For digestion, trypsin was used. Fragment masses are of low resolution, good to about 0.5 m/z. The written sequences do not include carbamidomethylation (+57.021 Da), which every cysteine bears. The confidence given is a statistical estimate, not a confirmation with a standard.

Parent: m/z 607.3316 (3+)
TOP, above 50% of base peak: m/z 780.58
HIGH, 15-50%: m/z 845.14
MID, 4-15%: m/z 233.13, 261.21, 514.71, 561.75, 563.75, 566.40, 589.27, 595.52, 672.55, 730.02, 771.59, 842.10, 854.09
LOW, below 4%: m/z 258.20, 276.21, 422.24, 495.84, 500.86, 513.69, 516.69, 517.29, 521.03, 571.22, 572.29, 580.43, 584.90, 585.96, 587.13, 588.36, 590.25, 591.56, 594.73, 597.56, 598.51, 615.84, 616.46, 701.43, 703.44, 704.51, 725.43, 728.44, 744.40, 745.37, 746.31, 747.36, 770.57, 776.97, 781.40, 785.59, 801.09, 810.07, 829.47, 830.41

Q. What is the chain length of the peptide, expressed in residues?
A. Peptide length = 16 residues.

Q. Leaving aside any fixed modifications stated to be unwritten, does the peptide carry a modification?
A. No, none to report.

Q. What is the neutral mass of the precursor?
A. Using (m/z − 1.00728) × 3, the mass is 1818.973 Da.

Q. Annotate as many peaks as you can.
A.
* 233.13 = a2
* 261.21 = b2
* 514.71 = y14-18^3
* 566.40 = y10^2
* 615.84 = y11^2
* 672.55 = y12^2
* 703.44 = y6
* 704.51 = y6 M+1
* 730.02 = y13^2
* 780.58 = y14^2
* 845.14 = y15-18^2
* 854.09 = y15^2

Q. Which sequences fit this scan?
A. LFTDLVVSLEGEDVKR
How sure: 99%

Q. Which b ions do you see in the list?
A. b2.